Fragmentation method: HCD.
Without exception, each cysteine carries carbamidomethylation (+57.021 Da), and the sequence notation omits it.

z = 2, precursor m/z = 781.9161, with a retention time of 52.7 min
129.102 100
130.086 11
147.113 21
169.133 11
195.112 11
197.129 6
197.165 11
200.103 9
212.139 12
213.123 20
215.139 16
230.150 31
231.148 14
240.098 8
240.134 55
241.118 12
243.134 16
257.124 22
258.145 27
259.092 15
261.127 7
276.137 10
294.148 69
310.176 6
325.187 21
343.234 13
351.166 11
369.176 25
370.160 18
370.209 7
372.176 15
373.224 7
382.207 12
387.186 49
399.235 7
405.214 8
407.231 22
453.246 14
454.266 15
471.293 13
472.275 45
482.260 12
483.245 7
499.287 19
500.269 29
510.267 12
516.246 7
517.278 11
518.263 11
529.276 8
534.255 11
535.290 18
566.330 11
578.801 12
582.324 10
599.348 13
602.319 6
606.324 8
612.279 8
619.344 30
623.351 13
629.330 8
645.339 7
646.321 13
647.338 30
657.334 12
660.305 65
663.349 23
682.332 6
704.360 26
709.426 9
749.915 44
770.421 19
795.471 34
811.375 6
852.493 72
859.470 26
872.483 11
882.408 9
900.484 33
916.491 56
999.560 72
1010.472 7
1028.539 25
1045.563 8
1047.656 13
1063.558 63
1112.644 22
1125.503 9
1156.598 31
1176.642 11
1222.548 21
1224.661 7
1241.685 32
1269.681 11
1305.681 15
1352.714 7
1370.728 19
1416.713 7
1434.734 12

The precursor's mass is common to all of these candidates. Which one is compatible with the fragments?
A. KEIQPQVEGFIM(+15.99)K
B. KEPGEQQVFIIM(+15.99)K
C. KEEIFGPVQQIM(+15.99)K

Option C. Ion types: b and y; matched: 11 for A, 10 for B and 22 for C.

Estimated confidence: 0.99
Ion assignments:
- y1, 147.113
- y2, 294.148
- y3, 407.231
- y4, 535.290
- y5, 663.349
- y7, 859.470
- y8, 916.491
- y9, 1063.558
- y10, 1176.642
- y11, 1305.681
- y12, 1434.734
- b2, 258.145
- b3, 387.186
- b4, 500.269
- b5, 647.338
- b6, 704.360
- b8, 900.484
- b9, 1028.539
- b10, 1156.598
- b10^2, 578.801
- b11, 1269.681
- b12, 1416.713
- y1-H2O, 129.102
- y1-NH3, 130.086
- y2-H2O, 276.137
- y3-CH4SO, 343.234
- y4-CH4SO, 471.293
- y4-H2O, 517.278
- y4-NH3, 518.263
- y5-CH4SO, 599.348
- y5-NH3, 646.321
- y7-CH4SO, 795.471
- y8-CH4SO, 852.493
- y9-CH4SO, 999.560
- y10-CH4SO, 1112.644
- y12-CH4SO, 1370.728
- b2-H2O, 240.134
- b2-NH3, 241.118
- b3-H2O, 369.176
- b3-NH3, 370.160
- b4-H2O, 482.260
- b4-NH3, 483.245
- b5-H2O, 629.330
- b12-CH4SO, 1352.714
- a2, 230.150
- a4, 472.275
- a5, 619.344
- a8, 872.483
- a11, 1241.685
- parent-CH4SO^2, 749.915
- int(PV-CO), 169.133
- int(PV), 197.129
- int(EI-CO), 215.139
- int(EI), 243.134
- int(QQ), 257.124
- int(EE), 259.092
- int(IM(+15.99)), 261.127
- int(PVQ), 325.187
- int(QQI), 370.209
- int(EEI), 372.176
- int(GPVQ), 382.207
- int(PVQQ), 453.246
- int(PVQQI), 566.330